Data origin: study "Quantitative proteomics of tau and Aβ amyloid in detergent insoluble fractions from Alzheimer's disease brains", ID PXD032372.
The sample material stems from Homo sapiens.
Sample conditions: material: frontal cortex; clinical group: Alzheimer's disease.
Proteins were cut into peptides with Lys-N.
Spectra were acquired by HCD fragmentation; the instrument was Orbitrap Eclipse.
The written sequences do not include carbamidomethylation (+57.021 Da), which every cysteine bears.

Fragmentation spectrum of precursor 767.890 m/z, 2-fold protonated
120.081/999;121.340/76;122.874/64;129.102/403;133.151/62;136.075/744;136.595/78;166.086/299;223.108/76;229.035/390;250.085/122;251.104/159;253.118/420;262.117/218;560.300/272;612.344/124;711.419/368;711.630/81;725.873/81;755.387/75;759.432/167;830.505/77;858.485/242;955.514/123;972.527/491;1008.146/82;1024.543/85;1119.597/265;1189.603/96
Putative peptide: KGGQQLVFNFYSF
Match probability: 99%
Modifications: none | Chemical formula: C74H103N17O19 | Calculated monoisotopic mass: 1533.7616 Da | Matched intensity: 69% | Source protein: Ankyrin-3 (ANK3, Q12955) | Taxon: Homo sapiens
Explained peaks: immonium F at 120.081; immonium Y at 136.075; y1 at 166.086; internal YS-CO at 223.108; internal YS at 251.104; y2 at 253.118; internal FN at 262.117; b10^2+ at 560.300; b6 at 612.344; b7 at 711.419; b8 at 858.485; b9 at 972.527; b10 at 1119.597